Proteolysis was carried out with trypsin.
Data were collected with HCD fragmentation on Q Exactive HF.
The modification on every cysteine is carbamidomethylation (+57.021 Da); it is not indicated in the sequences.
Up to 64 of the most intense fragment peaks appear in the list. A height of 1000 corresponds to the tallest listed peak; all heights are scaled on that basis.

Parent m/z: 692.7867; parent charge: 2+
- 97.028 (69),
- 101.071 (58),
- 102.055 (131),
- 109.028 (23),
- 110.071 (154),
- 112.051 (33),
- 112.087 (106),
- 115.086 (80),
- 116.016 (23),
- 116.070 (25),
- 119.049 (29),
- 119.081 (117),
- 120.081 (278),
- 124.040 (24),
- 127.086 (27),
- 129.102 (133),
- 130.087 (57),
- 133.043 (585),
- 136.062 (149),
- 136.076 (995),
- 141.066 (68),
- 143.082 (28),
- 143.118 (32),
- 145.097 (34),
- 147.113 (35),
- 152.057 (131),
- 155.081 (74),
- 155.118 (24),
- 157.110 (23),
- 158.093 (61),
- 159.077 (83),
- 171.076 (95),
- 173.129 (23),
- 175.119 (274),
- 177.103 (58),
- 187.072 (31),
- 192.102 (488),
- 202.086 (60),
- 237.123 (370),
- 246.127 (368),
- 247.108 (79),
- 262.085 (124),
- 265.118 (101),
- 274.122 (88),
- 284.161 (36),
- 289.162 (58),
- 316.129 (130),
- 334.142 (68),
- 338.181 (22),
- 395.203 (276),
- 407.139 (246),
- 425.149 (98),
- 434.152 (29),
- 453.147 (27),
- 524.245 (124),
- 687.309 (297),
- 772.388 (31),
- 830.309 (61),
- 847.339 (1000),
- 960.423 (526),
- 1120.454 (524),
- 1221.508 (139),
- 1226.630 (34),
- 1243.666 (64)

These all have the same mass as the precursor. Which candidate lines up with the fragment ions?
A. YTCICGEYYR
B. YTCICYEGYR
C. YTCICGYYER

Chosen: B (YTCICYEGYR). Matched b and y ions by option: 9 for A, 11 for B and 8 for C.

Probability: 99%
Fragment matches:
- 102.055: Imm-E
- 112.087: Imm-R-NH3
- 133.043: Imm-C(cam)
- 136.076: Imm-Y
- 157.110: y1-H2O
- 158.093: y1-NH3
- 159.077: internal EG-CO
- 175.119: y1
- 187.072: internal EG
- 237.123: a2
- 246.127: internal CI-CO
- 247.108: b2-H2O
- 262.085: internal TC
- 265.118: b2
- 274.122: internal CI
- 338.181: y2
- 395.203: y3
- 407.139: b3-H2O
- 425.149: b3
- 434.152: internal CIC
- 453.147: internal CYE
- 524.245: y4
- 687.309: y5
- 830.309: y6-NH3
- 847.339: y6
- 960.423: y7
- 1120.454: y8
- 1221.508: y9